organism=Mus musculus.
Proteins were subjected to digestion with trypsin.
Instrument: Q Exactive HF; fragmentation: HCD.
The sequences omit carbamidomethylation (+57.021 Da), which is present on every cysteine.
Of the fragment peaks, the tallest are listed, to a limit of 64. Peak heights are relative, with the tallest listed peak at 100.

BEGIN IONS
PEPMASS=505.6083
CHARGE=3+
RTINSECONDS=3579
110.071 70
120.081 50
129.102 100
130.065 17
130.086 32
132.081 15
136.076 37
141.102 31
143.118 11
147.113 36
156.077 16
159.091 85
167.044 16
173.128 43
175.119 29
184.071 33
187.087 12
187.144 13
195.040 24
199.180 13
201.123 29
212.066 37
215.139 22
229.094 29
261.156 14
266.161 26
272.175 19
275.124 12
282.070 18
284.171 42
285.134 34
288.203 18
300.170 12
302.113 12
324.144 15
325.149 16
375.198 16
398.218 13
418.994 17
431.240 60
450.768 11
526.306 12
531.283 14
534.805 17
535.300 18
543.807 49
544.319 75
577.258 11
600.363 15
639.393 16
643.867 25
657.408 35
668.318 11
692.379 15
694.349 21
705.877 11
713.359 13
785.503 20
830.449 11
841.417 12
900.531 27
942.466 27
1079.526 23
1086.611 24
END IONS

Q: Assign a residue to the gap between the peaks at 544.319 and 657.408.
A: Between the peaks lies a gap of 113.089, matching leucine or isoleucine (L/I), for which the residue mass is 113.084.

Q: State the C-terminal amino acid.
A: It is lysine (K).

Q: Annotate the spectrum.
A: 147.113 y1+, 284.171 y2+, 431.240 y3+, 544.319 y4+, 657.408 y5+, 785.503 y6+, 900.531 y7+, 450.768 y7++, 1086.611 y8+, 543.807 y8++, 643.867 y10++, 229.094 b2+, 129.102 y1-H2O+, 130.086 y1-NH3+, 266.161 y2-H2O+, 534.805 y8-H2O++, 535.300 y8-NH3++, 692.379 y11-NH3++, 212.066 b2-NH3+, 173.128 SL-CO internal, 201.123 SL internal, 272.175 LW-CO internal, 285.134 FH internal, 300.170 LW internal, 302.113 WD internal, 398.218 IFH internal, 110.071 H immonium, 120.081 F immonium, 159.091 W immonium

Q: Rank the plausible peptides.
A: {"NNSLWDKLIFHK": "99%"}

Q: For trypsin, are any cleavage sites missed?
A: 1: after K7.